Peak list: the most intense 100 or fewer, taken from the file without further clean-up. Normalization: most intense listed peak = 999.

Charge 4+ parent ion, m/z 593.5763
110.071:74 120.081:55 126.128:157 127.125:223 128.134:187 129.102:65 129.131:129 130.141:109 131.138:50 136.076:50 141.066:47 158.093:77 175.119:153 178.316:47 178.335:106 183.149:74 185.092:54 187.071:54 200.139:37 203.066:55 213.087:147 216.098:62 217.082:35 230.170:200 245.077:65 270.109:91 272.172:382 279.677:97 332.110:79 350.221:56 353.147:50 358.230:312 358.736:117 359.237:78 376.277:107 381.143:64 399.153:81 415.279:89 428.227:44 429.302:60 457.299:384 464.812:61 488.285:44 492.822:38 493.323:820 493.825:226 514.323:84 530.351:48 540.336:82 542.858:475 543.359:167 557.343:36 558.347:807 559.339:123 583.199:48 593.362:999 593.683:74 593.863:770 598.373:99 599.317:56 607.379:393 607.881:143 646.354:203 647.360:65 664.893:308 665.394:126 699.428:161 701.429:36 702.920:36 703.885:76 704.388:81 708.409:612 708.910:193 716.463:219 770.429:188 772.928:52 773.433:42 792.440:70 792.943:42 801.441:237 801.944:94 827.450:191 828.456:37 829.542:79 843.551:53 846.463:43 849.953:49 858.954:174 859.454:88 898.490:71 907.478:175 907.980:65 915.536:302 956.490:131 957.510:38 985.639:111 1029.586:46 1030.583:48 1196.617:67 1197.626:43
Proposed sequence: [TMT6plex]-QVTPDGESDEVGVIPSK[TMT6plex]R
P(correct): 99%
Molecular formula: C96[13C]8H173N25[15N]2O35
Matched intensity: 66%
Protein match: Disks large homolog 1 (DLG1, Q12959)
Precursor neutral mass: 2370.276 Da
Fragment ions:
126.128,tag reporter
127.125,tag reporter
128.134,tag reporter
129.131,tag reporter
130.141,tag reporter
131.138,tag reporter
158.093,y1-NH3
175.119,y1
185.092,int(PS)
187.071,int(GE)
203.066,int(SD)
213.087,int(PD)
217.082,int(ES)
230.170,tag ion
245.077,int(DE)
270.109,int(PDG)
332.110,int(ESD)
350.221,y4-NH3²⁺
358.230,b1
358.736,y4²⁺
359.237,y4²⁺ 13C
399.153,int(PDGE)
415.279,y5²⁺
429.302,a2
457.299,b2
464.812,y6²⁺
493.323,y7²⁺
493.825,y7²⁺ 13C
530.351,a3
540.336,b3-H2O
542.858,y8²⁺
543.359,y8²⁺ 13C
558.347,b3
598.373,y9-H2O²⁺
607.379,y9²⁺
607.881,y9²⁺ 13C
664.893,y10²⁺
665.394,y10²⁺ 13C
708.409,y11²⁺
708.910,y11²⁺ 13C
716.463,y4
770.429,b5
772.928,y12²⁺
773.433,y12²⁺ 13C
792.440,y13-H2O²⁺
792.943,y13-H2O²⁺ 13C
801.441,y13²⁺
801.944,y13²⁺ 13C
827.450,b6
828.456,b6 13C
829.542,y5
849.953,y14-H2O²⁺
858.954,y14²⁺
859.454,y14²⁺ 13C
907.478,y15²⁺
907.980,y15²⁺ 13C
956.490,b7
985.639,y7

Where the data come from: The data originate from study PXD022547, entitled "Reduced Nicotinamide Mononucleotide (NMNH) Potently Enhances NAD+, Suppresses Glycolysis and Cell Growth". Sampled organism(s): Homo sapiens. The sample: material: cultured cells. Enzymatic digestion was performed using trypsin. Acquisition: HCD on Orbitrap Fusion Lumos.